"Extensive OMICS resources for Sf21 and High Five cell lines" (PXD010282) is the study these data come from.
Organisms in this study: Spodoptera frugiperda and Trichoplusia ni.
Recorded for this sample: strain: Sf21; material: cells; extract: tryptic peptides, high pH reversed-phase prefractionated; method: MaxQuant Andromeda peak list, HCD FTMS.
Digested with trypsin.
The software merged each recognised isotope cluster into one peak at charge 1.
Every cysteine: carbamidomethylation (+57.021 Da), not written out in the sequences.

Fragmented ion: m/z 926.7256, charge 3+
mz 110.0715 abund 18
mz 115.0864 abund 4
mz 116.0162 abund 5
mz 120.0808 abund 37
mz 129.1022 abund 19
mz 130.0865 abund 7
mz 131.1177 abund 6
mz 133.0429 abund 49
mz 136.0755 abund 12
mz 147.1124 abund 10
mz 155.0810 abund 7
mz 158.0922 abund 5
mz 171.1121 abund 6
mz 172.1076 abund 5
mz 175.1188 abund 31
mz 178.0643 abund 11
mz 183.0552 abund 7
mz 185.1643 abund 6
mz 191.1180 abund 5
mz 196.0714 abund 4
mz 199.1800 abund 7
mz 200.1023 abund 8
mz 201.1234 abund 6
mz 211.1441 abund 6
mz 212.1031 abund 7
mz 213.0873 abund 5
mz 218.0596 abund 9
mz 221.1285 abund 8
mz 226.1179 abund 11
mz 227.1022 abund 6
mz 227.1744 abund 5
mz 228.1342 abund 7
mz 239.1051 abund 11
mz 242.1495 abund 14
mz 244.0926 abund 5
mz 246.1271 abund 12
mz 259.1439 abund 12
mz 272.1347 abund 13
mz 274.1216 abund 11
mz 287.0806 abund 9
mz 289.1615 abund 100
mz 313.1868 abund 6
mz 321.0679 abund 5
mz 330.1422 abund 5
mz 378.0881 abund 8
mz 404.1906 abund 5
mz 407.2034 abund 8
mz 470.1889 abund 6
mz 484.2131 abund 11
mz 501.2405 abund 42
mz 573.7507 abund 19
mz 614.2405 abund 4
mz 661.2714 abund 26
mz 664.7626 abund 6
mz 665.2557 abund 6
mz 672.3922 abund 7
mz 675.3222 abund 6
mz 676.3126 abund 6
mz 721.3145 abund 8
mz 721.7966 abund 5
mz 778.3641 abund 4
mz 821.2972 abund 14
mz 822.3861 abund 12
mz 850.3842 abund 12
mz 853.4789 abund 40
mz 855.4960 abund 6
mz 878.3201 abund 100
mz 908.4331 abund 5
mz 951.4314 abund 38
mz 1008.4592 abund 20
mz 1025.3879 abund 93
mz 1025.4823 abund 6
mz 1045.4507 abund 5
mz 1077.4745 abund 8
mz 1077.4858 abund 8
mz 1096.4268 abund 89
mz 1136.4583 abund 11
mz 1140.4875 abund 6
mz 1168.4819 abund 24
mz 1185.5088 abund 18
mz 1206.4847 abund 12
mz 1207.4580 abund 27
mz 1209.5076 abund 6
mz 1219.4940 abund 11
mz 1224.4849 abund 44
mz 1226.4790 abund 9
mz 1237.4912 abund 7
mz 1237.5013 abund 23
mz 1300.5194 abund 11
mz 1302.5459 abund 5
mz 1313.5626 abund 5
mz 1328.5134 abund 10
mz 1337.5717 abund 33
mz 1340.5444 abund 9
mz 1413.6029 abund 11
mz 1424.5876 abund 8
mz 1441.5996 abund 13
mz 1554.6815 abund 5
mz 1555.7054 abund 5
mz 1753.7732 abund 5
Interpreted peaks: y1+ +R 175.1188, y2+ +N 289.1615, y3+ +D 404.1906, y4+ +P 501.2405, y5+ +C 661.2714, y6+ +C 821.2972, y7+ +G 878.3201, y8+ +F 1025.3879, y9+ +A 1096.4268, y10+ +Q 1224.4849, y11+ +L 1337.5717, b4+ 407.2034, b7+ +GPN 675.3222, b8+ +F 822.3861, b9+ +E 951.4314, b10+ +G 1008.4592, b11+ +C 1168.4819, b12+ +C 1328.5134, b12++ 664.7626, b13+ +L 1441.5996, b14+ +L 1554.6815, b16+ +QA 1753.7732, y1-NH3+ 158.0922, y2-NH3+ 272.1347, y4-NH3+ 484.2131, y10-H2O+ 1206.4847, y10-NH3+ 1207.4580, b13-NH3+ 1424.5876, a2+ 171.1121, a3+ 242.1495, a11+ 1140.4875, a12+ 1300.5194, a13+ 1413.6029, internal-GP 155.0810, internal-QA-CO 172.1076, internal-LL-CO 199.1800, internal-QA 200.1023, internal-PN 212.1031, internal-PD 213.0873, internal-GC 218.0596, internal-LL 227.1744, internal-CL-CO 246.1271, internal-CL 274.1216, internal-LQA 313.1868, internal-CC 321.0679, internal-GCC 378.0881, H immonium 110.0715, F immonium 120.0808, C(cam) immonium 133.0429
Match: TPAHGPNFEGCCLLQAFGCCPDNR (0.99)
Mods: only the fixed ones; Molecular formula: C115H172N36O37S4; Monoisotopic mass: 2777.1567 Da; Error: -0.6 ppm; Intensity explained: 70%; Measured neutral mass: 2777.155 Da; Order not shown by the fragments: T1-H4, G5-N7